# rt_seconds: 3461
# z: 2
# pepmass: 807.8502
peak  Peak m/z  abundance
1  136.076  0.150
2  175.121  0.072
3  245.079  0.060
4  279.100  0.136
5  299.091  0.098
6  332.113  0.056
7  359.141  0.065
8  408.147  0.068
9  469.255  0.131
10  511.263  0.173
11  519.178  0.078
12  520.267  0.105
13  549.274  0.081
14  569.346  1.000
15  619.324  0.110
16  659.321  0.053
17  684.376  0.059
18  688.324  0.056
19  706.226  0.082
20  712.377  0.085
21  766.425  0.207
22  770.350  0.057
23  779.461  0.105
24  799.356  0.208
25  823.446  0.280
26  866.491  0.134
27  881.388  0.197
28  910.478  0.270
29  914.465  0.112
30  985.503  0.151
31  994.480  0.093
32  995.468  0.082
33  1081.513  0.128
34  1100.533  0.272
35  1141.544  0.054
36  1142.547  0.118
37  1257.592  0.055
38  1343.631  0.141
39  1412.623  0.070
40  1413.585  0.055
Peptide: TTDDTSLC(cm)TPEAFR
Match confidence: 0.90
Modified residues: carboxymethylation on C8 | Calculated mass: 1613.6879 Da | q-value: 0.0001 | Protein: Diacylglycerol kinase alpha (Dgka, O88673) | Residues: 350-363 | Organism: Mus musculus | Measured neutral mass: 1613.686 Da | Order not shown by the fragments: D3-T5, C8-T9, P10-F13
Fragment annotation:
m/z 175.12: y1
m/z 619.32: y5
m/z 799.36: precursor-NH3++
m/z 881.39: y7
m/z 994.48: y8
m/z 1081.51: y9
m/z 1412.62: y12

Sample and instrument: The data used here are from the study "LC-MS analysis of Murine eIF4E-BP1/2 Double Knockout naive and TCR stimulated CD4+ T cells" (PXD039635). The origin of the sample is Mus musculus. Recorded for this sample: material: CD4+ T cells. The proteins underwent trypsin digestion. The experiment used Orbitrap Fusion as its mass spectrometer.